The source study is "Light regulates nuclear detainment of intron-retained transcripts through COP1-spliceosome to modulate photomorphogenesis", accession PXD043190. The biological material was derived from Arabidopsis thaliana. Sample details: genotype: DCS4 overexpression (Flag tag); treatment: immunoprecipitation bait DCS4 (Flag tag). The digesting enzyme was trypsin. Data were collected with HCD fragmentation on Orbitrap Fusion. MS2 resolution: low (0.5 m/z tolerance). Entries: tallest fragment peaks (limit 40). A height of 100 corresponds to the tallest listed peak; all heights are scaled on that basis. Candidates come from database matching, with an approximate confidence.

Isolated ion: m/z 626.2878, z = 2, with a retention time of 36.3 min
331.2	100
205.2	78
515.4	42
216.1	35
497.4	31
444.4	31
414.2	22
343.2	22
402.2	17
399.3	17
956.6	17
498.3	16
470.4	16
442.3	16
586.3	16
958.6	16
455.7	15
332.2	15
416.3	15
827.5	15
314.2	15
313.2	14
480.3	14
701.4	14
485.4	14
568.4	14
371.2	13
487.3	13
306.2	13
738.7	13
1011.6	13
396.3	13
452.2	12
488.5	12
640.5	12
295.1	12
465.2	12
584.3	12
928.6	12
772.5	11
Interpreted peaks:
| m/z | ion |
|---|---|
| 205.2 | y2 +SV |
| 306.2 | y3 +T |
| 216.1 | b2 +TN |
| 331.2 | b3 +D |
| 444.4 | b4 +L |
| 515.4 | b5 +A |
| 313.2 | b3-H2O |
| 314.2 | b3-NH3 |
| 497.4 | b5-H2O |
| 416.3 | a4 |
| 487.3 | a5 |
Sequence: TNDLAGDGTTTSV - secure
Formula: C49H82N14O24 | Precursor error: -1.3 ppm | Cleavages seen: 6 of 12 | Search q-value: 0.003 | Residues whose order the peaks leave open: T1-N2, G6-T10, S12-V13